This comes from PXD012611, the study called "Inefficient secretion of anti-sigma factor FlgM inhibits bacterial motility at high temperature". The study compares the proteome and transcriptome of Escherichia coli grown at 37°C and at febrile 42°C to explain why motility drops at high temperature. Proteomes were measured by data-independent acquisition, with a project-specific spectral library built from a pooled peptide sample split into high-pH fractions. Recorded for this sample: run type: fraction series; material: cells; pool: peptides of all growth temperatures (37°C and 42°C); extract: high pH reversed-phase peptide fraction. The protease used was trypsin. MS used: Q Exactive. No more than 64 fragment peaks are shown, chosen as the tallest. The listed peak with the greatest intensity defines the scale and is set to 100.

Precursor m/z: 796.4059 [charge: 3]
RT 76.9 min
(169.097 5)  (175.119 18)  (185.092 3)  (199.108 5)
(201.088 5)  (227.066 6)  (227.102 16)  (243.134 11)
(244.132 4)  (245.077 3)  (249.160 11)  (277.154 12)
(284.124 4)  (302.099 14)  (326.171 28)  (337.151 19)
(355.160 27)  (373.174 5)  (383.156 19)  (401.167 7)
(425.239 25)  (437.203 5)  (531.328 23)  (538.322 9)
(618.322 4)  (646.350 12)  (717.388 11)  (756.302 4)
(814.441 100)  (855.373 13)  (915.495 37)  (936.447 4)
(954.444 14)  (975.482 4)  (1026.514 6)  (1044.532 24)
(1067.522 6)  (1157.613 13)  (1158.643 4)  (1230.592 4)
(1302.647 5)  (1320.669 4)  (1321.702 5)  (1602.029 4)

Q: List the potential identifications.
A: EN(deam)GVEPEVVLYLETPADAATLR (0.95)

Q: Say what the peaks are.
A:
m/z 169.097: internal PA
m/z 175.119: y1
m/z 199.108: internal TP
m/z 227.066: b2-H2O
m/z 227.102: internal EP
m/z 243.134: internal LE
m/z 245.077: b2
m/z 249.160: internal LY-CO
m/z 277.154: internal LY
m/z 284.124: internal PAD
m/z 302.099: b3
m/z 326.171: internal VEP
m/z 355.160: internal PADA
m/z 373.174: a4
m/z 383.156: b4-H2O
m/z 401.167: b4
m/z 425.239: internal PEVV
m/z 531.328: y5
m/z 538.322: internal PEVVL
m/z 646.350: y6
m/z 717.388: y7
m/z 756.302: b7
m/z 814.441: y8
m/z 855.373: b8
m/z 915.495: y9
m/z 954.444: b9
m/z 1026.514: y10-H2O
m/z 1044.532: y10
m/z 1067.522: b10
m/z 1157.613: y11
m/z 1230.592: b11
m/z 1320.669: y12

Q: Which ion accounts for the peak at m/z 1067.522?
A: At m/z 1067.522: b10, corresponding to the first 10 residues (ENGVEPEVVL), charge 1+.

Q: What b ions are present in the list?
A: b2, b3, b4, b7, b8, b9, b10 and b11.

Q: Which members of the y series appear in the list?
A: y1, y5, y6, y7, y8, y9, y10, y11 and y12.